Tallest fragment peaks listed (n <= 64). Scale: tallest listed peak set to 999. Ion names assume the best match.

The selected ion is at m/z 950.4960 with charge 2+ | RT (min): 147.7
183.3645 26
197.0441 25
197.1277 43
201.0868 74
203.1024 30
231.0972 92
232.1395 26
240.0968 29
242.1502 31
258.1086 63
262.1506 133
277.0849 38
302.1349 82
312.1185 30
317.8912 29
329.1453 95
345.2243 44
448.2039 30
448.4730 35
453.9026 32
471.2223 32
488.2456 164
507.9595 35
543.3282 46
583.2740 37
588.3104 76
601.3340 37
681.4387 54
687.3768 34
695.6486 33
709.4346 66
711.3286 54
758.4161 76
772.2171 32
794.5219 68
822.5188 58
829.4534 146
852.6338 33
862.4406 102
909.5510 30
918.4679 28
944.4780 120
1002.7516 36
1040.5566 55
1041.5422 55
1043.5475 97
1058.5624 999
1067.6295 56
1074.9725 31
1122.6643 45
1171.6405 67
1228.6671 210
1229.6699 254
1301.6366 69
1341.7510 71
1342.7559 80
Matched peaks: int. PV 197.1277, int. EA 201.0868, a2 203.1024, b2 231.0972, int. EQ-H2O 240.0968, int. QL 242.1502, int. EQ 258.1086, y2 262.1506, b3 302.1349, int. AEQ 329.1453, y4-NH3 471.2223, y4 488.2456, y5 601.3340, b7-H2O 711.3286, y8 862.4406, y9-NH3 944.4780, y10-H2O 1040.5566, y10-NH3 1041.5422, y10 1058.5624, y11 1171.6405, y12 1228.6671, y12 iso1 1229.6699, y13 1341.7510, y13 iso1 1342.7559
Candidate: TEAEQLGIPVGGFLPESR
Estimated confidence: near certain, 99%
Could also be: nothing close
Modifications: none; Elemental formula: C84H134N22O28; Matched intensity: 66%; From protein: Light-independent protochlorophyllide reductase subunit N (bchN, Q9F716); Protein positions: 178-195
Looks chimeric with: ATGRPLIISTGM[Oxidation]STM[Oxidation]EEVDAAVNELGR/3 at m/z 950.81, with y2 232.1395, y3 345.2243, y5 588.3104, y6 687.3768, b7 709.4346, y7 758.4161, b8 822.5188, y8 829.4534, b9 909.5510, y10 1043.5475, y12 1301.6366

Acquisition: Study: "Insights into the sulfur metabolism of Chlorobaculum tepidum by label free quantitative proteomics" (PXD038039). This one is from Chlorobaculum tepidum TLS. The peptides come from proteins digested with trypsin. MS/MS fragmentation: HCD.